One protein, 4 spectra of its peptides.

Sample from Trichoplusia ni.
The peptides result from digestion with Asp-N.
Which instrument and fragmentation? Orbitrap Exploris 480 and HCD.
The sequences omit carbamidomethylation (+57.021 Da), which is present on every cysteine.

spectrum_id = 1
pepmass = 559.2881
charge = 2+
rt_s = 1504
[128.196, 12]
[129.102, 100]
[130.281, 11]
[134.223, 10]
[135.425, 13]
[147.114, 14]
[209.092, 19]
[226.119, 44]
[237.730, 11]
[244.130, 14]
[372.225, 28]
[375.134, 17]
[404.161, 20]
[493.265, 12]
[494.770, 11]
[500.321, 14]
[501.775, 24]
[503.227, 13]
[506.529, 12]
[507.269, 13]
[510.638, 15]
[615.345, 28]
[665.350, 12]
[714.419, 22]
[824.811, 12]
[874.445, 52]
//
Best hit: DKCVDKPGAK
Estimated probability: 0.99
Peak annotations: 147.114 [y1] | 372.225 [y4] | 500.321 [y5] | 615.345 [y6] | 714.419 [y7] | 874.445 [y8] | 501.775 [y9^2] | 244.130 [b2] | 404.161 [b3] | 503.227 [b4] | 129.102 [y1-18] | 493.265 [y9-17^2] | 226.119 [b2-18] | 375.134 [internal CVD]

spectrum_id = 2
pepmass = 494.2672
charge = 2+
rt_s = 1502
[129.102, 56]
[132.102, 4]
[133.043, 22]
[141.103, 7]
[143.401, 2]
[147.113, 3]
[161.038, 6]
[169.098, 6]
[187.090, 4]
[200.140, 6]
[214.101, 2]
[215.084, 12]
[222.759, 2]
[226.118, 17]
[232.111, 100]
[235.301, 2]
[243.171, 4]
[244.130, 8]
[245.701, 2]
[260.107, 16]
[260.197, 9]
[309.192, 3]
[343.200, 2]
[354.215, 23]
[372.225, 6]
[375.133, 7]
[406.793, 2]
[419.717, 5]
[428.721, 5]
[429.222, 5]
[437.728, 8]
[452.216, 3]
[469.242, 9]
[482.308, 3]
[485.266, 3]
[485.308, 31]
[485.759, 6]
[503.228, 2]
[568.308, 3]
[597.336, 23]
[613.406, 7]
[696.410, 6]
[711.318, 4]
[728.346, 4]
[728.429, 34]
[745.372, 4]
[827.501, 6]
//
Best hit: CVDKPGAKL
Estimated probability: 0.99
Peak annotations: 132.102 [y1] | 260.197 [y2] | 485.308 [y5] | 613.406 [y6] | 728.429 [y7] | 827.501 [y8] | 260.107 [b2] | 375.133 [b3] | 503.228 [b4] | 728.346 [b7] | 428.721 [b8^2] | 243.171 [y2-17] | 711.318 [b7-17] | 419.717 [b8-18^2] | 133.043 [a1] | 232.111 [a2] | 485.266 [precursor-18^2] | 485.759 [precursor-17^2] | 200.140 [internal AK] | 226.118 [internal PGA] | 244.130 [internal DK] | 343.200 [internal VDK] | 354.215 [internal KPGA] | 429.222 [b8^2 iso1]

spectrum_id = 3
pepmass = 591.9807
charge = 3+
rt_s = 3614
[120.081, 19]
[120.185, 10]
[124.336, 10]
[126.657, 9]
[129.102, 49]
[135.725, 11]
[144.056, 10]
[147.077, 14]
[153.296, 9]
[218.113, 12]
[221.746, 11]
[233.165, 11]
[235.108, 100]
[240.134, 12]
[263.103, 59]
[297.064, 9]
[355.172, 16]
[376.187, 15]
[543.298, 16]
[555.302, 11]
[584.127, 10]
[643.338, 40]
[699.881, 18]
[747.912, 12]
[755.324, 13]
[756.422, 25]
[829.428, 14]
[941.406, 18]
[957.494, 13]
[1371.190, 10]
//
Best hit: DFLLAEKQKAQFHAQ
Estimated probability: 0.99
Peak annotations: 147.077 [y1] | 218.113 [y2] | 355.172 [y3] | 829.428 [y7] | 957.494 [y8] | 543.298 [y9^2] | 643.338 [y11^2] | 699.881 [y12^2] | 756.422 [y13^2] | 263.103 [b2] | 376.187 [b3] | 747.912 [y13-17^2] | 235.108 [a2] | 120.081 [immonium F]

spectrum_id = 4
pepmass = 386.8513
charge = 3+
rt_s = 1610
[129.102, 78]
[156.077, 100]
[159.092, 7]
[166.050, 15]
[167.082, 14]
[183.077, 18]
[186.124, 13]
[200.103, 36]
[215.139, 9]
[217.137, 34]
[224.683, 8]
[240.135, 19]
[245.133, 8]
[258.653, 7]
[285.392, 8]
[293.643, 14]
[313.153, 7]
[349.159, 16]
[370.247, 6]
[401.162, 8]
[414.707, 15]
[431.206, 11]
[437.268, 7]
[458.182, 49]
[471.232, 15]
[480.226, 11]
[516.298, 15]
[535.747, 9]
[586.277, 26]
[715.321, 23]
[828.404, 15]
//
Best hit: AQMLEKGGGMH
Estimated probability: 0.99
Peak annotations: 156.077 [y1] | 401.162 [y4] | 458.182 [y5] | 586.277 [y6] | 293.643 [y6^2] | 715.321 [y7] | 828.404 [y8] | 414.707 [y8^2] | 480.226 [y9^2] | 200.103 [b2] | 349.159 [y7-18^2] | 535.747 [y10-17^2] | 183.077 [b2-17] | 186.124 [internal KG] | 217.137 [internal ML-28] | 245.133 [internal ML]

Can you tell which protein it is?
Mitochondrial import inner membrane translocase subunit (LOC113507331, A0A7E5X0K6).

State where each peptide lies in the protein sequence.
DFLLAEKQKAQFHAQ (19-33), DKCVDKPGAK (43-52), CVDKPGAKL (45-53), AQMLEKGGGMH (80-90).

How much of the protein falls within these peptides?
A total of 37 of 90 residues (41%).